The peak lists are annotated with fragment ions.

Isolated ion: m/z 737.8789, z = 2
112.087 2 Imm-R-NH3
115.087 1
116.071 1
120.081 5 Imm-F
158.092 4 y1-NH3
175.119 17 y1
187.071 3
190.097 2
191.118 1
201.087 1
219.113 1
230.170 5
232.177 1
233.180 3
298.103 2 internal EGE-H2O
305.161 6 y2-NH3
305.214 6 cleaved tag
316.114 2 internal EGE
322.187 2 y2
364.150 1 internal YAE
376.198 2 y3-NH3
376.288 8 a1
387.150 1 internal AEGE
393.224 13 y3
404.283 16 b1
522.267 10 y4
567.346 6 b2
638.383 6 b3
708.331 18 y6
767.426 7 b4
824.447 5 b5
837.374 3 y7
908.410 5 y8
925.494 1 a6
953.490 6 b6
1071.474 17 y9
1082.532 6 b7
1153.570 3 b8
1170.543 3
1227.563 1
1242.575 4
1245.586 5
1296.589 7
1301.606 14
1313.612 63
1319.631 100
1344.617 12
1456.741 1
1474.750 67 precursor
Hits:
* (tmtpro)-VYAEGEEAFR (secure)
Chemical formula: C60[13C]7H100N14[15N]2O21 | Monoisotopic mass: 1473.7424 Da | Bond coverage: 9 of 9 | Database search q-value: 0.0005 | Protein match: Cathepsin L1-like (LOC103048707, A0A9F2WFL0) | Protein's organism: Python bivittatus | Observed mass: 1473.743 Da

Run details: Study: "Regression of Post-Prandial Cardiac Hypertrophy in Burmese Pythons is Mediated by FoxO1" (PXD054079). Taxon: Python bivittatus. The peptides come from proteins digested with trypsin. Acquisition was done on Q Exactive HF-X. The software merged each recognised isotope cluster into one peak at charge 1.